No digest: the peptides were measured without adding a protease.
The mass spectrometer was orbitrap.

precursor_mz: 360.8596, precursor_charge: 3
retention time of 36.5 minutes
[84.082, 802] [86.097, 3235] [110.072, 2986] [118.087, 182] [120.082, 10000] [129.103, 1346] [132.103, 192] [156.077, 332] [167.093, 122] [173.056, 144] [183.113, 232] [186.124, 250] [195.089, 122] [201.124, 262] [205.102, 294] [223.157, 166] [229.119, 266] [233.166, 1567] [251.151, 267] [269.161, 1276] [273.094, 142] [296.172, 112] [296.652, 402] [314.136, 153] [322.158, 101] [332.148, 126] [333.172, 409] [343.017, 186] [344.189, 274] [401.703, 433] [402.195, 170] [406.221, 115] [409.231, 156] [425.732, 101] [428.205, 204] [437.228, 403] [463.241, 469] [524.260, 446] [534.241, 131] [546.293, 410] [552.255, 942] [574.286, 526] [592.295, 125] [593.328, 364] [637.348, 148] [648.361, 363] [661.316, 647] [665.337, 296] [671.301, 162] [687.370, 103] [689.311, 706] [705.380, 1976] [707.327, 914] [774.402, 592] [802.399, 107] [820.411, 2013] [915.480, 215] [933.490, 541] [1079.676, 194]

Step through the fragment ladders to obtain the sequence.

Precursor m/z 360.8596, charge 3+, neutral mass 1079.557 Da.

With water plus a proton (19.018) as the starting point, the y ladder from the C-terminus reads:
y1 132.103: +113.085 = L/I
y2 269.161: +137.058 = H
y3 406.221: +137.060 = H
y4 463.241: +57.020 = G
y6 648.361: +185.120 = a gap (could be G + K, in either order)
y7 705.380: +57.019 = G
y8 820.411: +115.031 = D
y9 933.490: +113.079 = L/I
Going from the last y ion to the whole peptide (MH+): 147.07 = F

Partial sequence: FLDG[185.120 Da]GHHL. Mass does not tell L from I, so L stands for either.

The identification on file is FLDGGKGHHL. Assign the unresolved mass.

GK accounts for the 185.120 gap (calc. 185.116).
The whole peptide comes to 1079.551 Da, against 1079.557 measured.

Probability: 99%
Peak annotations:
84.082,immonium K-NH3
86.097,immonium L/I
110.072,immonium H
120.082,immonium F
132.103,y1
167.093,int(GH-CO)
173.056,int(DG)
186.124,int(GK)
195.089,int(GH)
201.124,int(LD-CO)
229.119,int(LD)
233.166,a2
251.151,y2-H2O
269.161,y2
296.172,y5^2
332.148,int(GHH)
401.703,y8-H2O^2
402.195,y8-NH3^2
406.221,y3
463.241,y4
648.361,y6
705.380,y7
802.399,y8-H2O
820.411,y8
915.480,y9-H2O
933.490,y9